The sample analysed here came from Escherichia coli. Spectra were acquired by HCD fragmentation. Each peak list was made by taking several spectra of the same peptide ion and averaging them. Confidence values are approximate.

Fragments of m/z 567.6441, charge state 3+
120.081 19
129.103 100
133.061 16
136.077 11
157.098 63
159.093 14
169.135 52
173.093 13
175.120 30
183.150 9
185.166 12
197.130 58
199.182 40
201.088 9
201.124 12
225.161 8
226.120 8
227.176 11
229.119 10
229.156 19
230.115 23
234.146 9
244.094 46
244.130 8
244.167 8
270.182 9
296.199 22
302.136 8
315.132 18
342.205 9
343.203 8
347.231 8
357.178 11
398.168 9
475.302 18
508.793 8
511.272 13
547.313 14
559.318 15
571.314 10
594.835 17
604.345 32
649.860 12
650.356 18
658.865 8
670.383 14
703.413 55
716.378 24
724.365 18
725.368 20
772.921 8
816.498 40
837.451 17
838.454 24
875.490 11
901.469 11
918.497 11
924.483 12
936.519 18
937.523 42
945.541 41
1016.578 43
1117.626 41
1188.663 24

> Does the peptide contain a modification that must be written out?
Yes, list carbamylation on the N-terminus.

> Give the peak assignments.
| m/z | ion |
|---|---|
| 129.103 | a1 |
| 157.098 | b1 |
| 173.093 | int. AT |
| 175.120 | y1 |
| 201.088 | int. AE |
| 201.124 | int. ID-CO |
| 226.120 | int. ATA-H2O |
| 229.119 | int. ID |
| 244.094 | int. DQ |
| 244.130 | int. ATA |
| 270.182 | b2 |
| 302.136 | int. TAE |
| 315.132 | int. DQA |
| 342.205 | int. EIV |
| 343.203 | y6-H2O++ |
| 357.178 | int. IDQ |
| 475.302 | y4 |
| 508.793 | y9++ |
| 559.318 | y10++ |
| 594.835 | y11++ |
| 604.345 | y5 |
| 649.860 | y12-H2O++ |
| 650.356 | y12-NH3++ |
| 658.865 | y12++ |
| 703.413 | y6 |
| 716.378 | y13++ |
| 772.921 | y14++ |
| 816.498 | y7 |
| 945.541 | y8 |
| 1016.578 | y9 |
| 1117.626 | y10 |
| 1188.663 | y11 |

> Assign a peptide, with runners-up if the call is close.
* [Carbamyl]-LIDQATAEIVETAKR (prob. 99%)

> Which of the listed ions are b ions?
b1 and b2.

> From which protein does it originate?
Small ribosomal subunit protein uS10 (rpsJ, P0A7R5), residues 17 to 31.

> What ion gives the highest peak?
The ion at m/z 129.103 is a1, corresponding to the first residue (L), charge 1+, minus CO.